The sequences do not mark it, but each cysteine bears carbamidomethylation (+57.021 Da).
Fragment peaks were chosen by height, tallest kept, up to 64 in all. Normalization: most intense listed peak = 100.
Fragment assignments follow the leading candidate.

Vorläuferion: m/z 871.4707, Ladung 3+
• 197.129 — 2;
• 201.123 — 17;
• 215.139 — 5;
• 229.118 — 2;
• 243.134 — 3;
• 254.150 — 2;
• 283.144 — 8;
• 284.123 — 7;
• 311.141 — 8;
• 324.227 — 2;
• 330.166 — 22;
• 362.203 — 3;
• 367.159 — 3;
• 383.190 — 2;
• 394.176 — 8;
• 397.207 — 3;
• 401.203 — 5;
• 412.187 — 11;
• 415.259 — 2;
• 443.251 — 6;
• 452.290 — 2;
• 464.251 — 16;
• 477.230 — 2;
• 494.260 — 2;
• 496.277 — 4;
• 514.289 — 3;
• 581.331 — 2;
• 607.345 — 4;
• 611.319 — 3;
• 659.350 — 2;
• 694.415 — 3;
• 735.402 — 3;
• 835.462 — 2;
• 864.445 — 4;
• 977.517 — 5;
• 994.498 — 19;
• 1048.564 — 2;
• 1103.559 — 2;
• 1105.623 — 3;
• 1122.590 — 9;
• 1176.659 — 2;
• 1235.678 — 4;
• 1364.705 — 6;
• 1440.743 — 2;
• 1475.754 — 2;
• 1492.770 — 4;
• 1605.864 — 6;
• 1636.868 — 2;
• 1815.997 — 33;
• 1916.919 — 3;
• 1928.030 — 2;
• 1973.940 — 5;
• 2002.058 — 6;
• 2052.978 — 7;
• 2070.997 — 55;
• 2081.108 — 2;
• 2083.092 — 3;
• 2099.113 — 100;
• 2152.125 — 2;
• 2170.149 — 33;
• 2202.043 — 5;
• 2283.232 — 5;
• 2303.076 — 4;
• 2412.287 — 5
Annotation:
* 201.123 = b2
* 215.139 = internal EI-CO
* 229.118 = internal VE
* 243.134 = internal EI
* 284.123 = internal PGE
* 324.227 = internal PLL
* 330.166 = b3
* 397.207 = internal GEPL
* 443.251 = b4
* 452.290 = internal PLLQ
* 464.251 = y4
* 494.260 = internal PGEPL
* 496.277 = b5-H2O
* 514.289 = b5
* 581.331 = internal PLLQE
* 607.345 = internal PGEPLL
* 611.319 = y5
* 694.415 = internal PLLQEI
* 994.498 = y9
* 1122.590 = y10
* 1235.678 = y11
* 1475.754 = y13-NH3
* 1492.770 = y13
* 1605.864 = y14
* 1815.997 = y16
* 1928.030 = y17-NH3
* 2081.108 = y19-H2O
* 2099.113 = y19
* 2152.125 = y20-H2O
* 2170.149 = y20
* 2283.232 = y21
* 2412.287 = y22
Possible peptides:
1) TVEIAPGEPLLQEIKPTGQFPGYK - 99%
Mass error: +0.2 ppm
Intensity explained: 65%
Species: Nematostella vectensis
Neutral mass: 2611.390 Da
Order taken from the database: T1-V2, P6-E8, P9-L10, Q12-E13, P16-Q19, P21-K24

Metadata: Sample organism: Nematostella vectensis. The peptides come from proteins digested with trypsin. Mass spectrometer used: Q Exactive. Multiply charged fragments may be listed at their singly charged m/z, since the data were charge-deconvoluted.